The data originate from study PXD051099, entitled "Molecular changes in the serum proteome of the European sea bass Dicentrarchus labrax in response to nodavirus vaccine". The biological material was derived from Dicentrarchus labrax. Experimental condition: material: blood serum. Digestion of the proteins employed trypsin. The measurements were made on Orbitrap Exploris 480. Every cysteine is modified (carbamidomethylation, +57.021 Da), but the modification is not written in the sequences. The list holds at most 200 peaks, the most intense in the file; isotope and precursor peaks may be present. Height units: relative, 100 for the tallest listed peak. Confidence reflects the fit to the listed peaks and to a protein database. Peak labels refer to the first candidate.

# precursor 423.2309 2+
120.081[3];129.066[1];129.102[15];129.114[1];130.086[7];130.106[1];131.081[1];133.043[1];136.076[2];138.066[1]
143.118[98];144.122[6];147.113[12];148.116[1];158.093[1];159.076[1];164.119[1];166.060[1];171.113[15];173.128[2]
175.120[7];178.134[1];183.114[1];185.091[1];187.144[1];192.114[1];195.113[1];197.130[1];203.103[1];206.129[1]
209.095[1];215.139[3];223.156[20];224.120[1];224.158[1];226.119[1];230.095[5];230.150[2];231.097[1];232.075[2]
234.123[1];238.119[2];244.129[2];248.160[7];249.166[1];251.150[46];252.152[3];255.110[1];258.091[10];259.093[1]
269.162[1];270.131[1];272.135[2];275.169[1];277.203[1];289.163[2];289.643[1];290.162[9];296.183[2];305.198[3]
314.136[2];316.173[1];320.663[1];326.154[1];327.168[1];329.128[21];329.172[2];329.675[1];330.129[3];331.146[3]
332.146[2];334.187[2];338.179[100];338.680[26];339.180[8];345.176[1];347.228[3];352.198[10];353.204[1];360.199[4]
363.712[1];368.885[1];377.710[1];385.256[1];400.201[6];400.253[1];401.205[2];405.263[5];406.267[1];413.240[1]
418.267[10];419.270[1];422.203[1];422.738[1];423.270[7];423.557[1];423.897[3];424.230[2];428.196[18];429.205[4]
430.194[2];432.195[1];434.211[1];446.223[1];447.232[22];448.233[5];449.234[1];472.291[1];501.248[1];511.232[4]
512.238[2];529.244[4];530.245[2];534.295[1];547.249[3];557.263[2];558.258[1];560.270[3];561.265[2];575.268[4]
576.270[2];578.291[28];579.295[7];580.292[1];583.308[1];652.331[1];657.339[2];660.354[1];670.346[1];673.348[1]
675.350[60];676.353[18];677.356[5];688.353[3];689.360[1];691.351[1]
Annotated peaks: 338.179 y6^2, 143.118 a2, 675.350 y6, 578.291 y5, 338.680 y6^2 iso1, 329.128 int(PCA), 676.353 y6 iso1, 428.196 b4, 129.102 y1-H2O, 171.113 b2, 147.113 y1, 258.091 int(PC), 418.267 y4, 339.180 y6^2 iso2, 579.295 y5 iso1, 248.160 y2, 130.086 y1-NH3, 400.201 a4, 144.122 a2 iso1, 230.095 int(PC-CO), 677.356 y6 iso2, 529.244 int(PCAVT), 347.228 y3, 330.129 int(PCA) iso1, 331.146 int(CAV), 657.339 y6-H2O, 230.150 y2-H2O, 329.172 y6-H2O^2, 561.265 y5-NH3, 232.075 int(CA), 401.205 a4 iso1, 530.245 int(PCAVT) iso1, 419.270 y4 iso1, 231.097 int(PC-CO) iso1, 329.675 y6-H2O^2 iso1, 259.093 int(PC) iso1, 249.166 y2 iso1, 148.116 y1 iso1, 130.106 y1-H2O iso1, 400.253 y4-H2O, 133.043 imm. C(cam)
Interpretation: GIPCAVTK
Confidence in the match: 0.99
Elemental formula: C36H64N10O11S
Monoisotopic mass: 844.4477 Da
Explained intensity: 67%
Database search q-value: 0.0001
Observed mass: 844.447 Da
Residues the ladder does not order: G1-I2